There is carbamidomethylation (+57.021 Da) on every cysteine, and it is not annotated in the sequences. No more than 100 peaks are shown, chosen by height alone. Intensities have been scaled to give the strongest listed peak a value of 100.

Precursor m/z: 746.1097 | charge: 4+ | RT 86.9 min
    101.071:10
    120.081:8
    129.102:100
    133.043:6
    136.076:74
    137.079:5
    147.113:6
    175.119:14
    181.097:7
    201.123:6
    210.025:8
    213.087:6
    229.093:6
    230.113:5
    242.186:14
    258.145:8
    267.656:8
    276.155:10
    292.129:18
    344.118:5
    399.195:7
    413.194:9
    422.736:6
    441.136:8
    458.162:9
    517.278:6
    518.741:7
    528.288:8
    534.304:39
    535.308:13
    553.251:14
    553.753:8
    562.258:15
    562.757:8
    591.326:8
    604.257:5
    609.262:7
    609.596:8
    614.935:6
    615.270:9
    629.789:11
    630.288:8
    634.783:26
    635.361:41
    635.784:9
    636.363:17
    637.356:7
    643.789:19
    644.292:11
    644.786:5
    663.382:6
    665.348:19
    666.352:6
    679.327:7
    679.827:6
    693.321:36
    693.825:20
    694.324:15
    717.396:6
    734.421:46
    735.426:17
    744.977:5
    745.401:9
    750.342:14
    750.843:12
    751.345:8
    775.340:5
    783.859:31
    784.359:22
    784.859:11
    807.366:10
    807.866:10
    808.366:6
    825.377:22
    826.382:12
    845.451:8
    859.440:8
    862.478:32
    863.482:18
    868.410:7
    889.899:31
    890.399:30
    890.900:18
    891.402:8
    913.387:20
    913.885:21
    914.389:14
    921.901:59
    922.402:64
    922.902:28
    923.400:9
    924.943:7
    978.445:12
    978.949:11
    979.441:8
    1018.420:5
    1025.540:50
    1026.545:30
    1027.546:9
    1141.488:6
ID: RQATAHCPNSYVNNNDIYQVTPVYR isolated at M+1 (highly likely)
Elemental formula: C128H194N40O41S
Matched intensity: 65%
Bonds covered: 15 of 24
Protein match: Tubulointerstitial nephritis antigen-like (TINAGL1, Q9GZM7)
Organism: Homo sapiens
Precursor neutral mass: 2980.410 Da (M+1 peak)
Order not shown by the fragments: R1-A5, P8-N9, N15-D16, V20-T21, P22-Y24
Assignments:
175.119 → y1
534.304 → y4
267.656 → y4²⁺
734.421 → y6
862.478 → y7
1025.540 → y8
528.288 → b5
665.348 → b6
825.377 → b7
413.194 → b7²⁺
518.741 → b9²⁺
562.258 → b10²⁺
643.789 → b11²⁺
693.321 → b12²⁺
750.342 → b13²⁺
807.366 → b14²⁺
921.901 → b16²⁺
614.935 → b16³⁺
978.445 → b17²⁺
517.278 → y4-NH3
717.396 → y6-NH3
845.451 → y7-NH3
422.736 → y7-H2O²⁺
553.251 → b10-H2O²⁺
634.783 → b11-H2O²⁺
913.387 → b16-NH3²⁺
637.356 → a6
201.123 → int. VT
229.093 → int. NN
292.129 → int. YQ
344.118 → int. NND
458.162 → int. NNND
101.071 → immonium Q
133.043 → immonium C(cam)
136.076 → immonium Y
137.079 → immonium Y 13C
535.308 → y4 13C
553.753 → b10-H2O²⁺ 13C
562.757 → b10²⁺ 13C
615.270 → b16³⁺ 13C
644.292 → b11²⁺ 13C
666.352 → b6 13C
693.825 → b12²⁺ 13C
694.324 → b12²⁺ 13C2
735.426 → y6 13C
750.843 → b13²⁺ 13C
751.345 → b13²⁺ 13C2
807.866 → b14²⁺ 13C
808.366 → b14²⁺ 13C2
826.382 → b7 13C
863.482 → y7 13C
913.885 → b16-NH3²⁺ 13C
914.389 → b16-NH3²⁺ 13C2
922.402 → b16²⁺ 13C
922.902 → b16²⁺ 13C2
923.400 → b16²⁺ 13C3
978.949 → b17²⁺ 13C
1026.545 → y8 13C
1027.546 → y8 13C2

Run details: The biological material was derived from Homo sapiens. Cleaved with trypsin. The spectra were recorded with HCD fragmentation.